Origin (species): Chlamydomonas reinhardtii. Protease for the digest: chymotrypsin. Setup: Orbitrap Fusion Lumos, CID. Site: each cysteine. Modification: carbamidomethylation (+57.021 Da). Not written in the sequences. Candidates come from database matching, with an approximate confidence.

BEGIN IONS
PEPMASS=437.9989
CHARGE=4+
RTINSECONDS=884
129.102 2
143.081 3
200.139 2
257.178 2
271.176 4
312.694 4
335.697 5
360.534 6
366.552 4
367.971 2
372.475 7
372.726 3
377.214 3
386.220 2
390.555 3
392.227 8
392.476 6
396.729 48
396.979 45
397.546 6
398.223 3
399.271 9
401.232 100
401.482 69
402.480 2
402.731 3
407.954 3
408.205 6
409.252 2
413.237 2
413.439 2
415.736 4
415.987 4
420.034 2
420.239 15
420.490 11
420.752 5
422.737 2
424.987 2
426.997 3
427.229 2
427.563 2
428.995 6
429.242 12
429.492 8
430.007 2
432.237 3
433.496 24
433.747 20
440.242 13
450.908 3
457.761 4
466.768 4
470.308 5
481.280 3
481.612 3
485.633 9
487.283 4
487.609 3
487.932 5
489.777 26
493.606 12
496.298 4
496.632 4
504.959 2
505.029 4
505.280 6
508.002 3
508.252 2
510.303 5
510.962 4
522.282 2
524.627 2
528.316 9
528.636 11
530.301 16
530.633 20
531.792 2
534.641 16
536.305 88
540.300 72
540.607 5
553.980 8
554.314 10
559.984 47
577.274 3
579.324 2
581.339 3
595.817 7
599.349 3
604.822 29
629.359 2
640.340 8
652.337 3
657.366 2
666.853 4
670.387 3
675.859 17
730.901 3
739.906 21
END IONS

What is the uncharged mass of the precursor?
1747.966 Da = 4 × (m/z − 1.00728).

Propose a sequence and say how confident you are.
1) AAKKAAETVARKSRDF: 0.99

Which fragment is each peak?
652.337,y(5)
440.242,y(7)²⁺
489.777,y(8)²⁺
540.300,y(9)²⁺
360.534,y(9)³⁺
604.822,y(10)²⁺
640.340,y(11)²⁺
427.229,y(11)³⁺
675.859,y(12)²⁺
450.908,y(12)³⁺
739.906,y(13)²⁺
493.606,y(13)³⁺
536.305,y(14)³⁺
402.480,y(14)⁴⁺
559.984,y(15)³⁺
420.239,y(15)⁴⁺
143.081,b(2)
271.176,b(3)
399.271,b(4)
200.139,b(4)²⁺
470.308,b(5)
670.387,b(7)
335.697,b(7)²⁺
386.220,b(8)²⁺
366.552,b(11)³⁺
409.252,b(12)³⁺
528.636,b(15)³⁺
531.792,y(9)-NH3²⁺
595.817,y(10)-H2O²⁺
666.853,y(12)-H2O²⁺
730.901,y(13)-H2O²⁺
377.214,b(8)-H2O²⁺
433.496,precursor-H2O⁴⁺
433.747,precursor-NH3⁴⁺
402.731,y(14)⁴⁺ 13C
420.490,y(15)⁴⁺ 13C
427.563,y(11)³⁺ 13C